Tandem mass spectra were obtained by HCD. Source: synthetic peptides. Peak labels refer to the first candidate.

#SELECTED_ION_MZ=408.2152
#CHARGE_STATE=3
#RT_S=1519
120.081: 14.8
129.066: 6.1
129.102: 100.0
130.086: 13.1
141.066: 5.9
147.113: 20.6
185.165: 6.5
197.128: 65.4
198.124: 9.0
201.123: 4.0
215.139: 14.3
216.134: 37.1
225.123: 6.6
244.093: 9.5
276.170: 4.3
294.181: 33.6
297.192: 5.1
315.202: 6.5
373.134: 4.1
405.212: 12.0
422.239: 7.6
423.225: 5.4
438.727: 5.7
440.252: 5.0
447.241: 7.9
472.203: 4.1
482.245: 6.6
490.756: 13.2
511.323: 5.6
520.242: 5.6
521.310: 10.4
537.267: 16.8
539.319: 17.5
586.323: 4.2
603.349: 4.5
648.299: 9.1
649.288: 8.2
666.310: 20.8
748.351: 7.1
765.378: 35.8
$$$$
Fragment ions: 147.11 (y1), 294.18 (y2), 423.23 (y3), 537.27 (y4), 666.31 (y5), 765.38 (y6), 447.24 (y7++), 490.76 (y8++), 129.10 (y1-H2O), 130.09 (y1-NH3), 276.17 (y2-H2O), 405.21 (y3-H2O), 520.24 (y4-NH3), 648.30 (y5-H2O), 649.29 (y5-NH3), 748.35 (y6-NH3), 438.73 (y7-NH3++), 482.25 (y8-NH3++), 225.12 (b2-H2O), 440.25 (b4-H2O), 539.32 (b5-H2O), 215.14 (a2), 198.12 (internal-SK-H2O), 201.12 (internal-LS), 216.13 (internal-SK), 244.09 (internal-EN), 297.19 (internal-SKV-H2O), 315.20 (internal-SKV), 373.13 (internal-ENE), 472.20 (internal-VENE), 120.08 (immonium F)
Likeliest peptide: ELSKVENEFK
Probability correct: 0.99
Mods: none
Share of listed intensity explained: 80%
Bonds covered: 8 of 9
Stretches of unproven order: E1-L2